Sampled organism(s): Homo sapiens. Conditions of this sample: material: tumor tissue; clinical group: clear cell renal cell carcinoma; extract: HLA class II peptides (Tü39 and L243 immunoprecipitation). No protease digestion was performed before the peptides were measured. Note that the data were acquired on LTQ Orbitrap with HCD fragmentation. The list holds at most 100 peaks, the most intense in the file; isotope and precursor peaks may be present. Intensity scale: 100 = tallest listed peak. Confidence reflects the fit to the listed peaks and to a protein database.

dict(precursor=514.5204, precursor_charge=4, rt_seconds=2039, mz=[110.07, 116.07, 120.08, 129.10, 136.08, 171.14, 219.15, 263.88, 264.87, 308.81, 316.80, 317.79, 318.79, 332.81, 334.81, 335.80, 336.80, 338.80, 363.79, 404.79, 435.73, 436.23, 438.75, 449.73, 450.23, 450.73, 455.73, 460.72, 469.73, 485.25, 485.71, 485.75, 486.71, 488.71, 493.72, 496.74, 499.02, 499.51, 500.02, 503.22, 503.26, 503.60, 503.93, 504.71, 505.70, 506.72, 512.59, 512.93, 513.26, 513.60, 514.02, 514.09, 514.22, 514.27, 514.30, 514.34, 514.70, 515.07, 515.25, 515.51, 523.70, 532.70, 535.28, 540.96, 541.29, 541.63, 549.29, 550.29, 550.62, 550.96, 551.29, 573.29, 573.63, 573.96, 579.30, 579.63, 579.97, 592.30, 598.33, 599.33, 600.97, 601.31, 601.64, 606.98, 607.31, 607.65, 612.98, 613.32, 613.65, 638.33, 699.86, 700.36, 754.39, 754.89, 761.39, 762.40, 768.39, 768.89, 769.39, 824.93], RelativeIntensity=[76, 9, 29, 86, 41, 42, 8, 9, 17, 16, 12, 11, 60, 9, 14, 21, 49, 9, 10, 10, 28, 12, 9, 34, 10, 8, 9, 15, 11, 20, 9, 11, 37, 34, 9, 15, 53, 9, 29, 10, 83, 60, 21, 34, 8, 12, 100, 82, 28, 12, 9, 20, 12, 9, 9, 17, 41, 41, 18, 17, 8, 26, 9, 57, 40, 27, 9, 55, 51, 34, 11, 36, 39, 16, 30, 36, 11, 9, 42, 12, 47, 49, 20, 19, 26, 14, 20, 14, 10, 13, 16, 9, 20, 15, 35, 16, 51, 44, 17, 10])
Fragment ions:
| m/z | ion |
|---|---|
| 512.59 | b14+++ |
| 512.93 | b14+++ isotope |
| 110.07 | imm(H) |
| 550.29 | b15+++ |
| 550.62 | b15+++ isotope |
| 768.39 | b14++ |
| 768.89 | b14++ isotope |
| 598.33 | b6 |
| 136.08 | imm(Y) |
| 579.63 | b16+++ isotope |
| 761.39 | b7 |
| 449.73 | b8++ |
| 550.96 | b15+++ 2nd isotope |
| 579.30 | b16+++ |
| 513.26 | b14+++ 2nd isotope |
| 485.25 | b9++ |
| 612.98 | b17+++ |
| 769.39 | b14++ 2nd isotope |
| 699.86 | b13++ |
| 762.40 | b7 isotope |
| 613.32 | b17+++ isotope |
| 513.60 | b14+++ 3rd isotope |
| 599.33 | b6 isotope |
| 485.75 | b9++ isotope |
| 579.97 | b16+++ 2nd isotope |
| 551.29 | b15+++ 3rd isotope |
| 613.65 | b17+++ 2nd isotope |
| 824.93 | b15++ |
| 450.23 | b8++ isotope |
| 549.29 | b10++ |
| 535.28 | y10-NH3++ |
| 700.36 | b13++ isotope |
| 450.73 | b8++ 2nd isotope |
First choice: GARLAEYHAKATEHLSTLS
Confidence in the match: 99%
Modifications: none; Molecular formula: C89H143N27O29; Theoretical neutral mass: 2054.0545 Da; Error: -1.0 ppm; Share of listed intensity explained: 37%; Bonds covered: 10 of 18; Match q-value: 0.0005; From protein: Apolipoprotein A-I (APOA1, P02647); Position in protein: 210-228; Protein's organism: Homo sapiens; Measured neutral mass: 2054.052 Da; Residues the ladder does not order: G1-E6, A11-E13, L18-S19